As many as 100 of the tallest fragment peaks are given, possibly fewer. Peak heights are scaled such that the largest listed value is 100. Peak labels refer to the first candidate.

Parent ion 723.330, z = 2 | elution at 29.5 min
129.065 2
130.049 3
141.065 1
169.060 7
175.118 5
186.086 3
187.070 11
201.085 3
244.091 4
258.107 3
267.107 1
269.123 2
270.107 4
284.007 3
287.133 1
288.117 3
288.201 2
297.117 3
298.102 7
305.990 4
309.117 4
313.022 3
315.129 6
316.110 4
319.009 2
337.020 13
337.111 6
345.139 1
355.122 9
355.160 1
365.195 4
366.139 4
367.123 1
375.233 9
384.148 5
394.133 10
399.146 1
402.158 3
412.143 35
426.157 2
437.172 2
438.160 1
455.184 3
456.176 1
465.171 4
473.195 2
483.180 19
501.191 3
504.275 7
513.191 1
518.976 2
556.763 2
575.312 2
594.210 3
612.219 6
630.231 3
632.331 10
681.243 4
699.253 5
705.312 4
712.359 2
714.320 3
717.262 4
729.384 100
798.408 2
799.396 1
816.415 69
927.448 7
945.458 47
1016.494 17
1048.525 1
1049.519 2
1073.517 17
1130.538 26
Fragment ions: 175.118 y1, 288.201 y2, 375.233 y3, 504.275 y4, 575.312 y5, 632.331 y6, 729.384 y7, 365.195 y7(2+), 816.415 y8, 945.458 y9, 1016.494 y10, 1073.517 y11, 1130.538 y12, 187.070 b2, 316.110 b3, 501.191 b6, 630.231 b7, 717.262 b8, 712.359 y7-17, 798.408 y8-18, 799.396 y8-17, 927.448 y9-18, 556.763 y12-18(2+), 169.060 b2-18, 298.102 b3-18, 355.122 b4-18, 412.143 b5-18, 483.180 b6-18, 612.219 b7-18, 699.253 b8-18, 288.117 a3, 473.195 a6, 714.320 prec-18(2+), 129.065 int(GA), 186.086 int(GGA), 201.085 int(AE), 244.091 int(GEG), 258.107 int(GAE), 315.129 int(EGGA), 345.139 int(GAES), 355.160 int(PGAE)
Peptide candidates:
* EGEGGAESPGAESLR: 0.99
Explained intensity: 82%
Protein: Transmembrane protein 79 (TMEM79, Q9BSE2)
Position in protein: 34-48
Protein's organism: Homo sapiens
Observed mass: 1444.645 Da
Order not fixed by the main ion series: E1-G2

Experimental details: Source organism: Homo sapiens. Fragmented by HCD.